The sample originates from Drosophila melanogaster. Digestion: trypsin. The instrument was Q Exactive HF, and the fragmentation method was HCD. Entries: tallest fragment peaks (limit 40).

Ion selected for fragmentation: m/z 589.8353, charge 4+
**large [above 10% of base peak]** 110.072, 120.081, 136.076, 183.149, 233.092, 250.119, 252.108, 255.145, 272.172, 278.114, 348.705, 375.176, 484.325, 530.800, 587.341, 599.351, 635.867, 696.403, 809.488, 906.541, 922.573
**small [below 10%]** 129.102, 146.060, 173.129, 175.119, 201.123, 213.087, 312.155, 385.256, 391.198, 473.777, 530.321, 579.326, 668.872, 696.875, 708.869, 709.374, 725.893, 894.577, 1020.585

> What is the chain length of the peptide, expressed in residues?
It contains 20 residues.

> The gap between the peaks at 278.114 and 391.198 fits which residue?
The residue mass of leucine or isoleucine (L/I) is 113.084, which matches the gap of 113.084.

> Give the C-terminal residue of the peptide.
Arginine, symbol R.

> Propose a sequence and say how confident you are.
NYILRPELSLHNPLPDVLPR (99%)

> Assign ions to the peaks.
110.072 [imm H]; 136.076 [imm Y]; 173.129 [internal-LS-28]; 175.119 [y1]; 201.123 [internal-LS]; 213.087 [internal-PD]; 250.119 [a2]; 252.108 [internal-HN]; 255.145 [y2-17]; 272.172 [y2]; 278.114 [b2]; 312.155 [internal-PDV]; 348.705 [y6(2+)]; 385.256 [y3]; 391.198 [b3]; 484.325 [y4]; 579.326 [y10(2+)]; 599.351 [y5]; 635.867 [y11(2+)]; 668.872 [b11(2+)]; 696.403 [y6]; 725.893 [b12(2+)]; 809.488 [y7]; 906.541 [y8]; 1020.585 [y9]

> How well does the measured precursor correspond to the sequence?
Expected m/z 589.8339; deviation +2.5 ppm.